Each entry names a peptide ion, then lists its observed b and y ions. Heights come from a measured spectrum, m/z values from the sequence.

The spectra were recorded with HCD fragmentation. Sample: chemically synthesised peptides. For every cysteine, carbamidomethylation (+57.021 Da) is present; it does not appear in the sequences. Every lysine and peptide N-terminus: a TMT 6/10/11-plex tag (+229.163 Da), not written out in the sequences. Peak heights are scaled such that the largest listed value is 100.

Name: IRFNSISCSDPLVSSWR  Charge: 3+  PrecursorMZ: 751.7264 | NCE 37
175.119  14 (y(1))
250.181  3 (b(2)^2+)
343.254  3 (b(1))
380.737  3 (b(4)^2+)
422.737  4 (y(7)^2+)
424.253  12 (b(5)^2+)
448.230  3 (y(3))
480.795  8 (b(6)^2+)
524.311  10 (b(7)^2+)
535.262  19 (y(4))
604.326  9 (b(8)^2+)
634.331  22 (y(5))
647.842  6 (b(9)^2+)
705.356  100 (b(10)^2+)
747.415  8 (y(6))
753.882  10 (b(11)^2+)
810.424  12 (b(12)^2+)
844.468  89 (y(7))
847.499  3 (b(5))
903.474  2 (b(14)^2+)
959.495  6 (y(8))
960.583  2 (b(6))
1046.526  5 (y(9))
1206.557  2 (y(10))
1293.589  6 (y(11))
1409.704  5 (b(10))

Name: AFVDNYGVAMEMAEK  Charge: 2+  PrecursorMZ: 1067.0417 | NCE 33
301.207  71 (b(1))
376.276  72 (y(1))
448.276  72 (b(2))
505.318  26 (y(2))
547.344  33 (b(3))
576.355  34 (y(3))
662.371  100 (b(4))
707.396  37 (y(4))
776.414  38 (b(5))
836.439  19 (y(5))
939.477  25 (b(6))
967.479  33 (y(6))
996.499  27 (b(7))
1038.516  41 (y(7))
1095.567  27 (b(8))
1137.584  12 (y(8))
1166.604  18 (b(9))
1194.606  34 (y(9))
1357.669  6 (y(10))
1426.687  12 (b(11))
1471.712  20 (y(11))
1586.739  8 (y(12))

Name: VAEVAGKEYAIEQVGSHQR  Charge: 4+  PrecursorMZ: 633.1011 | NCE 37
175.119  12 (y(1))
220.622  5 (y(3)^2+)
264.138  2 (y(4)^2+)
292.649  7 (y(5)^2+)
303.178  10 (y(2))
329.239  5 (b(1))
342.183  7 (y(6)^2+)
400.276  5 (b(2))
440.236  7 (y(3))
527.268  10 (y(4))
529.318  26 (b(3))
557.355  21 (b(7)^2+)
584.290  69 (y(5))
621.877  74 (b(8)^2+)
628.387  21 (b(4))
683.358  31 (y(6))
699.424  7 (b(5))
703.408  48 (b(9)^2+)
738.927  100 (b(10)^2+)
795.469  29 (b(11)^2+)
811.417  19 (y(7))
859.990  24 (b(12)^2+)
915.987  2 (y(14)^2+)
924.019  12 (b(13)^2+)
940.460  17 (y(8))
1053.544  5 (y(9))

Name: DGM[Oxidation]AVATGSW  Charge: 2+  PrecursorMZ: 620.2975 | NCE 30
205.097  100 (y(1))
292.129  51 (y(2))
345.197  26 (b(1))
349.151  8 (y(3))
450.198  12 (y(4))
521.235  6 (y(5))
549.254  47 (b(3))
620.291  33 (b(4))
719.360  63 (b(5))
790.397  54 (b(6))
891.444  22 (b(7))
948.466  18 (b(8))
1035.498  19 (b(9))

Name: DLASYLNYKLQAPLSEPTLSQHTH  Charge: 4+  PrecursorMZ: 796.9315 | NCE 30
156.077  17 (y(1))
257.124  4 (y(2))
345.197  4 (b(1))
394.183  3 (y(3))
460.733  40 (y(8)^2+)
529.318  5 (b(3))
568.770  4 (y(10)^2+)
609.274  17 (y(5))
616.350  10 (b(4))
673.839  18 (y(12)^2+)
722.358  6 (y(6))
763.935  40 (b(9)^2+)
779.414  21 (b(5))
820.477  21 (b(10)^2+)
823.406  10 (y(7))
884.506  59 (b(11)^2+)
892.498  6 (b(6))
920.024  100 (b(12)^2+)
1006.541  5 (b(7))
1008.557  4 (y(16)^2+)
1025.093  12 (b(14)^2+)
1049.501  5 (y(9))
1068.609  6 (b(15)^2+)
1133.130  29 (b(16)^2+)
1136.533  12 (y(10))
1346.670  12 (y(12))

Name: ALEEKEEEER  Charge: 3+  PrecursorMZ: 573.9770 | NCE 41
175.119  100 (y(1))
301.207  30 (b(1))
304.162  61 (y(2))
414.291  19 (b(2))
433.204  15 (y(3))
515.321  23 (b(5)^2+)
524.777  14 (y(6)^2+)
543.334  19 (b(3))
562.247  15 (y(4))
579.842  22 (b(6)^2+)
589.299  11 (y(7)^2+)
644.363  41 (b(7)^2+)
653.820  6 (y(8)^2+)
672.377  12 (b(4))
691.289  7 (y(5))
708.885  25 (b(8)^2+)
710.362  12 (y(9)^2+)
773.406  28 (b(9)^2+)

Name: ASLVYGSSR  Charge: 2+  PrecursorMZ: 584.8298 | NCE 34
175.119  66 (y(1))
262.151  8 (y(2))
301.207  45 (b(1))
349.183  3 (y(3))
388.239  27 (b(2))
406.204  13 (y(4))
501.323  51 (b(3))
569.268  22 (y(5))
600.392  100 (b(4))
668.336  15 (y(6))
763.455  26 (b(5))
781.420  9 (y(7))
820.477  19 (b(6))
868.452  28 (y(8))
907.509  14 (b(7))
994.541  10 (b(8))

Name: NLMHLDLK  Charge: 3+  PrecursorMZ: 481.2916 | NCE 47
344.213  92 (b(1))
363.202  1 (b(4)^2+)
376.276  27 (y(1))
457.297  100 (b(2))
477.257  1 (b(6)^2+)
489.360  27 (y(2))
588.338  42 (b(3))
604.387  14 (y(3))
717.471  4 (y(4))
725.397  2 (b(4))

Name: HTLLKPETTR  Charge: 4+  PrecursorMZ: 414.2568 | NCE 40
175.119  40 (y(1))
184.118  31 (b(1)^2+)
234.642  29 (b(2)^2+)
276.167  9 (y(2))
291.184  3 (b(3)^2+)
302.158  18 (y(5)^2+)
367.229  100 (b(1))
377.214  48 (y(3))
396.250  2 (y(8)^3+)
468.277  85 (b(2))
480.787  44 (y(6)^2+)
506.257  41 (y(4))
526.355  9 (b(5)^2+)
537.329  48 (y(7)^2+)
581.361  29 (b(3))
593.871  7 (y(8)^2+)
603.310  91 (y(5))
644.395  2 (y(9)^2+)
694.445  4 (b(4))

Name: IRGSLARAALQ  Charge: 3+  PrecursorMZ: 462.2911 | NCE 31
147.076  100 (y(1))
250.181  29 (b(2)^2+)
260.160  20 (y(2))
278.692  11 (b(3)^2+)
322.208  6 (b(4)^2+)
343.254  3 (b(1))
378.750  9 (b(5)^2+)
414.269  9 (b(6)^2+)
492.319  6 (b(7)^2+)
527.838  6 (b(8)^2+)
558.336  3 (y(5))
563.356  20 (b(9)^2+)
619.898  34 (b(10)^2+)
629.373  23 (y(6))
742.457  6 (y(7))
829.489  3 (y(8))
886.510  9 (y(9))

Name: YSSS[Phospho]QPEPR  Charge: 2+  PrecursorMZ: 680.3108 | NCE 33
175.119  5 (y(1))
272.172  100 (y(2))
393.234  12 (b(1))
401.214  1 (y(3))
480.266  6 (b(2))
498.267  28 (y(4))
567.298  3 (b(3))
626.326  24 (y(5))
862.355  3 (b(5))
1088.450  8 (b(7))

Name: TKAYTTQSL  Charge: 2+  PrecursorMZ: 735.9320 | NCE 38
132.102  14 (y(1))
219.134  16 (y(2))
331.218  11 (b(1))
347.193  4 (y(3))
461.792  56 (b(4)^2+)
512.316  71 (b(5)^2+)
562.839  75 (b(6)^2+)
626.869  100 (b(7)^2+)
670.385  42 (b(8)^2+)
688.476  10 (b(2))
759.513  13 (b(3))
922.576  14 (b(4))
1023.624  12 (b(5))
1124.672  8 (b(6))
1140.646  3 (y(8))
1252.730  3 (b(7))